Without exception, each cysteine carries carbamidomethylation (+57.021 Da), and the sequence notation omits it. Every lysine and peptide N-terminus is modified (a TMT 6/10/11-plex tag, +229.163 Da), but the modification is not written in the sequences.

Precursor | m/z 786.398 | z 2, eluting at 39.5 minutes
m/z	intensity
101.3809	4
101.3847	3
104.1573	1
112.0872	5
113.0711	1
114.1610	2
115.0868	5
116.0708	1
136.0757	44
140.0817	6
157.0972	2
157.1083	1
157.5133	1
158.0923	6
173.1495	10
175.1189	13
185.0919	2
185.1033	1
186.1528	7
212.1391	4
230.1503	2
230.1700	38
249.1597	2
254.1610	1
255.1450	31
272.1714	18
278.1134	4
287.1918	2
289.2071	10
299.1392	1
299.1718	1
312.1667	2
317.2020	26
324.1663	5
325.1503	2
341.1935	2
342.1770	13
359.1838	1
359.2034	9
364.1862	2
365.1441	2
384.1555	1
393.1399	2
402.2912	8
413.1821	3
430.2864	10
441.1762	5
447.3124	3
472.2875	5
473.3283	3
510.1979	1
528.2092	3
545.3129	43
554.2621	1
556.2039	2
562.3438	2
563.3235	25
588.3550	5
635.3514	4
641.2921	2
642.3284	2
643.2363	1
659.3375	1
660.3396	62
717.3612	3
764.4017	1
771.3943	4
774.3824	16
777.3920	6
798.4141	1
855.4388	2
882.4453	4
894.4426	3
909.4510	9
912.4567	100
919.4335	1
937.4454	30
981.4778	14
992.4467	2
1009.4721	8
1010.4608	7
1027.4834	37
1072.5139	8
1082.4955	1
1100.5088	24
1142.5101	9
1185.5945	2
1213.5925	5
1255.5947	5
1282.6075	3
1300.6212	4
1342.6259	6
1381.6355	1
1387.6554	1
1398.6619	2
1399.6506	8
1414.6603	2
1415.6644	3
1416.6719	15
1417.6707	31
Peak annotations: 175.1189 [y1 +R], 272.1714 [y2 +P], 359.2034 [y3 +S], 472.2875 [y4 +I], 635.3514 [y5 +Y], 798.4141 [y6 +Y], 855.4388 [y7 +G], 912.4567 [y8 +G], 1027.4834 [y9 +N[Deamidated]], 1142.5101 [y10 +D], 1255.5947 [y11 +L], 317.2020 [b1 +S], 430.2864 [b2 +L], 545.3129 [b3 +D], 660.3396 [b4 +N[Deamidated]], 717.3612 [b5 +G], 774.3824 [b6 +G], 937.4454 [b7 +Y], 1100.5088 [b8 +Y], 1213.5925 [b9 +I], 1300.6212 [b10 +S], 157.1083 [y1-H2O], 158.0923 [y1-NH3], 254.1610 [y2-H2O], 255.1450 [y2-NH3], 341.1935 [y3-H2O], 342.1770 [y3-NH3], 894.4426 [y8-H2O], 1009.4721 [y9-H2O], 1010.4608 [y9-NH3], 642.3284 [b4-H2O], 919.4335 [b7-H2O], 1082.4955 [b8-H2O], 1282.6075 [b10-H2O], 289.2071 [a1], 402.2912 [a2], 909.4510 [a7], 1072.5139 [a8], 1185.5945 [a9], 777.3920 [p-H2O^2], 157.0972 [int SP-CO], 185.0919 [int SP], 278.1134 [int GGY], 364.1862 [int YIS], 384.1555 [int GYY], 393.1399 [int N[Deamidated]GGY], 441.1762 [int GGYY], 112.0872 [imm(R-NH3)], 136.0757 [imm(Y)], 230.1700 [tag ion]
Peptide matches:
1. SLDN[Deamidated]GGYYISPR	99%
PTMs: deamidation on N4
Formula: C67[13C]4H107N16[15N]O23
Calculated mass: 1570.7830 Da
Share of listed intensity explained: 75%
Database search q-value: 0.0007
Neutral mass: 1570.781 Da
Order not fixed by the main ion series: none

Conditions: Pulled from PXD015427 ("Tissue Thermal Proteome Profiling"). The analysed material came from Rattus norvegicus. Thermal proteome profiling is applied to tissues from animals dosed with the histone deacetylase inhibitor panobinostat, and to whole blood, to map proteome-wide thermal stability and organ-specific target and off-target engagement. Samples heated across a temperature range are multiplexed with TMT10 labels, so each run holds several temperature points. Protease for the digest: trypsin. Fragmentation: HCD; instrument: Q Exactive.